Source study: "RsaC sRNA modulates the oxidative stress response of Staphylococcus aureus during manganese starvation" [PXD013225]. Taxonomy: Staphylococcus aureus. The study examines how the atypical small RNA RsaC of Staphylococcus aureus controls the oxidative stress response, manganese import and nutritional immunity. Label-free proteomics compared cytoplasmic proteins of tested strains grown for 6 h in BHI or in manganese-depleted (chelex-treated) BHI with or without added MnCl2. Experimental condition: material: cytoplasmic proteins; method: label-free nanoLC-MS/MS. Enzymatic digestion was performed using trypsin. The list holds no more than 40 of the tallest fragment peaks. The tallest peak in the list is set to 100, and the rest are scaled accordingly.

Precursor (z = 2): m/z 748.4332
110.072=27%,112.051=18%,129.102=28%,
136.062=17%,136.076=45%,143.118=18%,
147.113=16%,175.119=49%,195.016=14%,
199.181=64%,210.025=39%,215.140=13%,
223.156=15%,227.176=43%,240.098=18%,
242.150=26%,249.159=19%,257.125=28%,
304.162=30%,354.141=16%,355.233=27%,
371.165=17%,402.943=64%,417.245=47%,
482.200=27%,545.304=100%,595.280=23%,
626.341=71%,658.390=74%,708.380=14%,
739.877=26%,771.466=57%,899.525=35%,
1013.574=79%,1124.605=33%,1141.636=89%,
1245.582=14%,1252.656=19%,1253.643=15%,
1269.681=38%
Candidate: LLQQNQLIQLER
Estimated probability: 99%
Modifications: none
Monoisotopic mass: 1494.8518 Da
Precursor mass error: +0.0 ppm
Share of listed intensity explained: 67%
Backbone bonds with an ion: 10 of 11
Residues the ladder does not order: none
Fragment assignments:
m/z 175.119: y1
m/z 304.162: y2
m/z 417.245: y3
m/z 545.304: y4
m/z 658.390: y5
m/z 771.466: y6
m/z 899.525: y7
m/z 1013.574: y8
m/z 1141.636: y9
m/z 1269.681: y10
m/z 227.176: b2
m/z 355.233: b3
m/z 1124.605: y9-NH3
m/z 1252.656: y10-NH3
m/z 626.341: y10-H2O(2+)
m/z 708.380: b6-NH3
m/z 199.181: a2
m/z 242.150: int(LQ)
m/z 257.125: int(QQ)
m/z 371.165: int(QQN)